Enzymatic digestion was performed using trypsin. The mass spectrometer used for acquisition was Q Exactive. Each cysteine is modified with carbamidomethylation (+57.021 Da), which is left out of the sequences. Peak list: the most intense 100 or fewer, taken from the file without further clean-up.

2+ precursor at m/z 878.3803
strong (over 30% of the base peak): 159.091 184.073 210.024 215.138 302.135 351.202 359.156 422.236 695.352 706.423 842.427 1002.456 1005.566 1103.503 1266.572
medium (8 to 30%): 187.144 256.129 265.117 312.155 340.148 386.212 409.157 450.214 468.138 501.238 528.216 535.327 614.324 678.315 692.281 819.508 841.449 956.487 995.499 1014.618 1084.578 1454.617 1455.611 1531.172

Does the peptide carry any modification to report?
Yes, it has oxidation on M5.

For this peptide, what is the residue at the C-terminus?
Lysine, written K.

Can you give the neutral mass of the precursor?
With 1.00728 as the proton mass, (m/z − 1.00728) × 2 = 1754.746 Da.

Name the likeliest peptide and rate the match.
DGIGM(+15.99)YTCFCLAGFK (high)

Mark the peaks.
265.117 is int(YT) | 351.202 is y3 | 409.157 is int(TCF) | 422.236 is y4 | 468.138 is int(CFC) | 535.327 is y5 | 678.315 is y6-NH3 | 695.352 is y6 | 842.427 is y7 | 1002.456 is y8 | 1103.503 is y9 | 1266.572 is y10

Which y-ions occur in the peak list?
y3, y4, y5, y6, y7, y8, y9 and y10.

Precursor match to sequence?
The calculated m/z comes out at 878.3806, for an error of -0.3 ppm.

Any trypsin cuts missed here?
Missed sites: 0.

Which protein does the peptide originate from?
coagulation factor Xa (f10, A0A1S3MXE9), residues 100 to 114.